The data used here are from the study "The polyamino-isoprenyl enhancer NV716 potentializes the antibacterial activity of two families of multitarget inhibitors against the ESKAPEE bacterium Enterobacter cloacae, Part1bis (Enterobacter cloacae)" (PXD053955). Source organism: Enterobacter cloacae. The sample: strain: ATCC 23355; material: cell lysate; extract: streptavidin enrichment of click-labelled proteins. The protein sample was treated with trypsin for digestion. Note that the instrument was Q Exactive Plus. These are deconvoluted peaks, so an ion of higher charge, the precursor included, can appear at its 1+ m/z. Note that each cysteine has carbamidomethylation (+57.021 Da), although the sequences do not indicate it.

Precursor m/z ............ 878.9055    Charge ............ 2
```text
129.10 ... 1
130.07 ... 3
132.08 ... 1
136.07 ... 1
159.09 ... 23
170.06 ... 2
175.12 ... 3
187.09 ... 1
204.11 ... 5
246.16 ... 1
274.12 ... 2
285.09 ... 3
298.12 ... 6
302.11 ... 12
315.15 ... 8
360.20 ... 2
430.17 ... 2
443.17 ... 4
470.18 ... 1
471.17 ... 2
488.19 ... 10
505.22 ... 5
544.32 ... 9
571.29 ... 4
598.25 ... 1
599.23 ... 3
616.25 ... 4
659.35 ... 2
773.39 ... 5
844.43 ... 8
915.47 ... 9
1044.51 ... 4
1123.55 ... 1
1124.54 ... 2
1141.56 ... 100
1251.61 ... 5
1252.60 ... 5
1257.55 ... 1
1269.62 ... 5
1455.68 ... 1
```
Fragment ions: y1 175.12, y2 246.16, y3 360.20, y5 544.32, y6 659.35, y7 773.39, y8 844.43, y9 915.47, y10 1044.51, y11 1141.56, y12 1269.62, b2 302.11, b3 488.19, b4 616.25, y11-H2O 1123.55, y11-NH3 1124.54, y12-H2O 1251.61, y12-NH3 1252.60, b3-H2O 470.18, b4-H2O 598.25, b4-NH3 599.23, a2 274.12, int WQ 315.15, int DWQ 430.17, imm(W) 159.09
Candidate: WDWQPEAANDALNAR [99%]
Modifications: none
Molecular formula: C77H109N23O25
Theoretical neutral mass: 1755.7965 Da
Error: -0.0 ppm
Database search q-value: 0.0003
Measured neutral mass: 1755.796 Da
Order taken from the database: W1-D2, A11-L12